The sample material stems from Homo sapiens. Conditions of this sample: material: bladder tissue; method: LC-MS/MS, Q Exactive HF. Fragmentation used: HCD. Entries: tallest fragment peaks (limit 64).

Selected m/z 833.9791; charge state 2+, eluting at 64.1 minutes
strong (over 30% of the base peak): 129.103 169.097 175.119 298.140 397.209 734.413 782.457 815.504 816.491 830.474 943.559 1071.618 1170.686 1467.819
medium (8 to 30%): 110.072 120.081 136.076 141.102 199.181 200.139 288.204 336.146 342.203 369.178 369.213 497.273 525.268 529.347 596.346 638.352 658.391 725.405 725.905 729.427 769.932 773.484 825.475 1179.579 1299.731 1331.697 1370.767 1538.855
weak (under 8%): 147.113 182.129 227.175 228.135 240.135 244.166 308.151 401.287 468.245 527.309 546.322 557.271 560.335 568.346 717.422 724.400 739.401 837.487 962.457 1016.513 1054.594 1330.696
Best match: KAPAEVQITAEQLLR [near certain, 99%]
Calculated monoisotopic mass: 1665.9414 Da
Precursor mass error: +1.4 ppm
Explained intensity: 72%
Bonds covered: 14 of 14
From protein: Crooked neck-like protein 1 (CRNKL1, Q9BZJ0)
Protein positions: 182-196
Precursor neutral mass: 1665.944 Da
Stretches of unproven order: none
Explained peaks: 175.12 [y1], 288.20 [y2], 401.29 [y3], 529.35 [y4], 658.39 [y5], 729.43 [y6], 830.47 [y7], 943.56 [y8], 1071.62 [y9], 1170.69 [y10], 1299.73 [y11], 1370.77 [y12], 1467.82 [y13], 734.41 [y13++], 1538.86 [y14], 769.93 [y14++], 200.14 [b2], 497.27 [b5], 596.35 [b6], 724.40 [b7], 837.49 [b8], 1054.59 [y9-NH3], 527.31 [y9-H2O++], 725.41 [y13-H2O++], 725.91 [y13-NH3++], 182.13 [b2-H2O], 568.35 [a6], 141.10 [int AP-CO], 169.10 [int AP], 199.18 [int LL-CO], 227.18 [int LL], 228.14 [int VQ], 240.14 [int APA], 298.14 [int PAE], 369.18 [int APAE], 397.21 [int PAEV], 525.27 [int PAEVQ], 638.35 [int PAEVQI]